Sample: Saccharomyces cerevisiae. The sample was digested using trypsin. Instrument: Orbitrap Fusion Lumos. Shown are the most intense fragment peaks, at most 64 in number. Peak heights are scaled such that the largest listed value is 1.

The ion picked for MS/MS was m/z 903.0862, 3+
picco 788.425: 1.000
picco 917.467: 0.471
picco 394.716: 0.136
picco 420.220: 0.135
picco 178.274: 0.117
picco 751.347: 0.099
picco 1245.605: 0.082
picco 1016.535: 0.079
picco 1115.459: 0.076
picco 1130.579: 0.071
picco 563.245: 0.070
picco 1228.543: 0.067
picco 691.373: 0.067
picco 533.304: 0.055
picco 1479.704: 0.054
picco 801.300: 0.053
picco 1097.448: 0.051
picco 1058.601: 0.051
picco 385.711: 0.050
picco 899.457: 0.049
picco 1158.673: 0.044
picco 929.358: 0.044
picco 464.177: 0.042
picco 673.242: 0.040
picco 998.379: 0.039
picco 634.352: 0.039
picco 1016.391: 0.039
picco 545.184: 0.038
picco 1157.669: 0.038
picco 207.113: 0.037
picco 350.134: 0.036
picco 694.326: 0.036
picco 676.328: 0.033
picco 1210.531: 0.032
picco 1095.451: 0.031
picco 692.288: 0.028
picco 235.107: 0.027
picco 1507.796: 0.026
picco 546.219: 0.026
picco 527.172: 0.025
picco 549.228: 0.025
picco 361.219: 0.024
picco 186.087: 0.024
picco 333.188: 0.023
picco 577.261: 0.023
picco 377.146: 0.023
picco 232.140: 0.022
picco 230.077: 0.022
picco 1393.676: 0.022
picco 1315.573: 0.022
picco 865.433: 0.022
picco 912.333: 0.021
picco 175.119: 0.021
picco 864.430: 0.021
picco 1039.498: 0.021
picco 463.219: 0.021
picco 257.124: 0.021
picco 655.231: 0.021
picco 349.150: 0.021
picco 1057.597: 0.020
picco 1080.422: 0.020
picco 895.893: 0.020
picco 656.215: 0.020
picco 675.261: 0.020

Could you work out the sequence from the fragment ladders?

In neutral form, the 3+ precursor at m/z 903.0862 has a mass of 2706.237 Da.

Here is the y series, read from the C-terminus and starting from water plus a proton (19.018):
y1 175.119: +156.101 = R
y2 232.140: +57.021 = G
y3 333.188: +101.048 = T
y4 420.220: +87.032 = S
y5 533.304: +113.084 = L/I
y6 634.352: +101.048 = T
y7 691.373: +57.021 = G
y8 788.425: +97.052 = P
y9 917.467: +129.042 = E
y10 1016.535: +99.068 = V
y11 1130.579: +114.044 = N
y12 1245.605: +115.026 = D
y14 1479.704: +234.099 = a gap that may be A + Y, or F + S, or H + P (this step gives no order)
MH+ exceeds the last y ion by 1227.54, corresponding to a gap of unknown composition

b series, read from the N-terminus, beginning at a proton (1.007):
b2 186.087: +185.080 = a gap that may be A + N, or G + Q (this step gives no order)
b? 545.184: +359.097 = a gap of unknown composition
b? 673.242: +128.058 = Q
b? 801.300: +128.058 = Q
b? 929.358: +128.058 = Q
b? 1016.391: +87.033 = S
b? 1115.459: +99.068 = V
b? 1228.543: +113.084 = L/I
b? 1315.573: +87.030 = S

The complement of y 1245.605 lies 147.07 from b 1315.573: F

Putting the steps together: [185.080][359.097]QQQSVLSFDNVEPGTLSTGR. This is not a full sequence. I and L are not distinguished.

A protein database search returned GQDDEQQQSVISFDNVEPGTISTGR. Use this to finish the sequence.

GQ weighs 185.080, for the gap of 185.080.
DDE weighs 359.096, for the gap of 359.097.
Calculated mass 2706.237 Da; observed 2706.237 Da.

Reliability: confident, 99%
Marked peaks: 788.425: y8; 917.467: y9; 394.716: y8^2; 420.220: y4; 1245.605: y12; 1016.535: y10; 1115.459: b10; 1130.579: y11; 1228.543: b11; 691.373: y7; 533.304: y5; 1479.704: y14; 801.300: b7; 1097.448: b10-H2O; 385.711: y8-H2O^2; 899.457: y9-H2O; 929.358: b8; 464.177: int(SFDN); 673.242: b6; 998.379: b9-H2O; 634.352: y6; 1016.391: b9; 545.184: b5; 207.113: int(SF-CO); 350.134: int(SFD); 1210.531: b11-H2O; 235.107: int(SF); 527.172: b5-H2O; 186.087: b2; 333.188: y3; 377.146: int(FDN); 232.140: y2; 230.077: int(DN); 1315.573: b12; 912.333: b8-NH3; 175.119: y1; 463.219: int(ISFD); 257.124: int(QQ); 655.231: b6-H2O; 656.215: b6-NH3